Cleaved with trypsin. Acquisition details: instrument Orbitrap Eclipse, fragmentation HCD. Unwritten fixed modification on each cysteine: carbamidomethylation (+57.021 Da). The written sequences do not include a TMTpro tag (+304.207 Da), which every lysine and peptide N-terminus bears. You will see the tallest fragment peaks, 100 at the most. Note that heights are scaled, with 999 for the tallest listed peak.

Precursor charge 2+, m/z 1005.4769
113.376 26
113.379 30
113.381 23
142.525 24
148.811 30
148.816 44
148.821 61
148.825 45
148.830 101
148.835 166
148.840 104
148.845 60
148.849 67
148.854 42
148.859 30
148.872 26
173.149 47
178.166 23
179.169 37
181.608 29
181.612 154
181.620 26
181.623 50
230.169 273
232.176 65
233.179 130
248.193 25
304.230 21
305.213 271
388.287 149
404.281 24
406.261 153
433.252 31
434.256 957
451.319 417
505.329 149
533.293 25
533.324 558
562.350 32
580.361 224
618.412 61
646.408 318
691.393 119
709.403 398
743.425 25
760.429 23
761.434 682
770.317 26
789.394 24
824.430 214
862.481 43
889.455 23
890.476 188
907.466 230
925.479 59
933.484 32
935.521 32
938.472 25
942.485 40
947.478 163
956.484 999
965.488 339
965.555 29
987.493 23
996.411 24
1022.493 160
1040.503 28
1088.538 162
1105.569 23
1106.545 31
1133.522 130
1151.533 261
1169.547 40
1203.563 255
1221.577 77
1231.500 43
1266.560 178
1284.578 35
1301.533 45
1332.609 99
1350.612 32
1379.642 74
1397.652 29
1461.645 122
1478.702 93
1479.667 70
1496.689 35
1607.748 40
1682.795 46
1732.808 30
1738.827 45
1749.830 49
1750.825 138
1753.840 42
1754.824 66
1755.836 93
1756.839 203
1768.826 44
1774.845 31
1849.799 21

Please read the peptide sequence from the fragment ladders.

With a charge of 2+, the precursor at m/z 1005.4769 amounts to 2008.939 Da as a neutral molecule.

y series, C-terminal residue first, counted from water plus a proton (19.018):
y1 451.319: +432.301 = K(+304.21)
y2 580.361: +129.042 = E
y3 709.403: +129.042 = E
y4 824.430: +115.027 = D
End of the y ladder to MH+: 1185.52 = a gap, not read here

b ladder as read from the N-terminus, with a proton (1.007) as the base:
b1 434.256: +433.249 = E with the terminal +304.21
b2 533.324: +99.068 = V
b3 646.408: +113.084 = L/I
b4 761.434: +115.026 = D
b5 890.476: +129.042 = E
b ion 1301.533: +411.057 = a gap, not read here
End of the b ladder to MH+ - H2O: 690.40 = a gap, not read here

Across the two ladders, b 890.476 to the complement of y 824.430: 296.05 = a gap, not read here

Putting the steps together: EVLDE<gap 296.05>DEEK. This is not a full sequence. L = Leu or Ile.

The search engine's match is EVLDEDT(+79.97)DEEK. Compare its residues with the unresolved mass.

The gap of 296.05 is DT(+79.97), calculated 296.041.
Whole peptide: calculated 2008.938 Da, measured 2008.939.

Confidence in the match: confident
Matched peaks:
305.21 → intact tag
406.26 → a1
434.26 → b1
451.32 → y1
505.33 → a2
533.32 → b2
562.35 → y2-H2O
580.36 → y2
618.41 → a3
646.41 → b3
691.39 → y3-H2O
709.40 → y3
743.43 → b4-H2O
761.43 → b4
824.43 → y4
862.48 → a5
890.48 → b5
907.47 → y5-H3PO4
956.48 → precursor-H3PO4²⁺
987.49 → b6-H2O
1022.49 → y6-H3PO4
1088.54 → b7-H3PO4
1151.53 → y7-H3PO4
1203.56 → b8-H3PO4
1231.50 → y7-H2O
1266.56 → y8-H3PO4
1301.53 → b8
1332.61 → b9-H3PO4
1379.64 → y9-H3PO4
1461.65 → b10-H3PO4
1478.70 → y10-H3PO4